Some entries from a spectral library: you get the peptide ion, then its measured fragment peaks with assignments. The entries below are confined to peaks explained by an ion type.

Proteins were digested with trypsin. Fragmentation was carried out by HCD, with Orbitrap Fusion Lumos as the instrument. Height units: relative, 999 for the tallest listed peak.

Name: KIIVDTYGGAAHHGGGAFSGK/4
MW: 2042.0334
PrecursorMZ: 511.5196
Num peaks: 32
110.071 77 immonium H
120.082 161 immonium F
129.103 330 y1-H2O
130.086 86 y1-NH3
136.077 999 immonium Y
147.114 158 y1
204.137 119 y2
291.169 150 y3
355.272 78 b3
385.191 57 y13+++
404.199 92 y14+++
409.206 71 y9++
429.239 62 internal IVDT
438.240 56 y4
454.343 79 b4
477.734 138 y10++
513.254 107 y11++
548.772 99 y12++
569.372 155 b5
577.283 214 y13++
596.788 141 y14-H2O++
605.794 917 y14++
623.317 59 y7
642.421 67 a6
652.407 155 b6-H2O
670.418 295 b6
680.345 268 y8
687.327 141 y15++
795.365 50 y17++
799.396 53 y9-H2O
817.403 295 y9
954.465 61 y10
Chance of being right: 99%